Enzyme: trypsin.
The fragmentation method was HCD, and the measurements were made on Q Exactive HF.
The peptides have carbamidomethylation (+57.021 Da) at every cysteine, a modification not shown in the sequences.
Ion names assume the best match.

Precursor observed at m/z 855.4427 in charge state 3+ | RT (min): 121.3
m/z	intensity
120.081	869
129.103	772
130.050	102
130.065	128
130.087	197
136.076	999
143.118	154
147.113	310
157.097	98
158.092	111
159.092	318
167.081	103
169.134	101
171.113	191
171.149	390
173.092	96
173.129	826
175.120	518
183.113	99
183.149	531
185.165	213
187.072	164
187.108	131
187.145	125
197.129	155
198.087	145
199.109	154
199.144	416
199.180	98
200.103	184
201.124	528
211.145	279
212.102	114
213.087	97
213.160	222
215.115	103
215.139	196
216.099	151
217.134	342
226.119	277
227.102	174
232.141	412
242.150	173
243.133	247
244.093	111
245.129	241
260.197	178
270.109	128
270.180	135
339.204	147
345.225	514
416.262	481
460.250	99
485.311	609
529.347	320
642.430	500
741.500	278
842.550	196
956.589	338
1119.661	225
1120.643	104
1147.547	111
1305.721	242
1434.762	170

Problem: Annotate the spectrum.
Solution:
mz,ion
175.120,y(1) +R
232.141,y(2) +G
345.225,y(3) +I
416.262,y(4) +A
529.347,y(5) +L
642.430,y(6) +L
741.500,y(7) +V
842.550,y(8) +T
956.589,y(9) +N
1119.661,y(10) +Y
1305.721,y(12) +GE
1434.762,y(13) +E
199.144,b(2) +VV
270.180,b(3) +A
158.092,y(1)-NH3
215.115,y(2)-NH3
171.149,a(2)
242.150,int(AIG)
244.093,int(GGE)
136.076,Imm-Y

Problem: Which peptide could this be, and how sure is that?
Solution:
#1 VVAQSTSGGETIEGEYNTVLLAIGR (near certain, 99%)

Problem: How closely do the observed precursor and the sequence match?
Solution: The error is -2.6 ppm, given a calculated m/z of 855.4449.